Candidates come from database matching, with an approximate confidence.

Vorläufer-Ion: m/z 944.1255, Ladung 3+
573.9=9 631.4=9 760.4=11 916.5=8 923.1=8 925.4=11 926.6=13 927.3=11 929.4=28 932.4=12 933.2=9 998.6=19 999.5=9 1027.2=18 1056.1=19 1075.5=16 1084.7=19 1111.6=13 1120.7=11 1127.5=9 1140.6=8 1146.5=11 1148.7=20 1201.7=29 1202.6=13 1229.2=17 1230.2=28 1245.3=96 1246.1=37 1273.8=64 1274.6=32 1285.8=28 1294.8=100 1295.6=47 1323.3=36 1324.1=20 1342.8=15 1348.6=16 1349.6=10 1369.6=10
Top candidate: GKVSYQDYE(cam)IEISDASEVEKEINK
Confidence: doubtful, 25%
Not ruled out: GKVSYQD(cam)YEIEISDASEVEKEINK (doubtful, 15%); GK(cam)VSYQDYEIEISDASEVEKEINK (doubtful, 15%); (cam)-GKVSYQDYEIEISDASEVEKEINK (doubtful, 5%)
Precursor neutral mass: 2829.355 Da
Assigned peaks for the leading candidate:
m/z 631.4: y5
m/z 1075.5: y9
m/z 1146.5: y10
m/z 573.9: y10^2
m/z 1348.6: y12
m/z 1084.7: y18^2
m/z 1148.7: y19^2
m/z 1230.2: y20^2
m/z 1273.8: y21^2
m/z 1323.3: y22^2
m/z 925.4: y23^3
m/z 1127.5: b9
m/z 1369.6: b11
m/z 1229.2: b21^2
m/z 1285.8: b22^2
m/z 1342.8: b23^2
m/z 760.4: y6 or b7-18
m/z 1027.2: y17^2 or b18-18^2
m/z 1349.6: y12 13C

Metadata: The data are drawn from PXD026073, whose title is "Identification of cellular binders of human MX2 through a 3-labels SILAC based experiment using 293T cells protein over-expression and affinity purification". Derived from Homo sapiens. Conditions of this sample: strain: 293T; material: cell lysate; extract: streptavidin affinity purification. The peptides result from digestion with trypsin. Acquisition instrument: LTQ Orbitrap Velos. Low-resolution MS/MS; allow 0.5 m/z on fragment masses.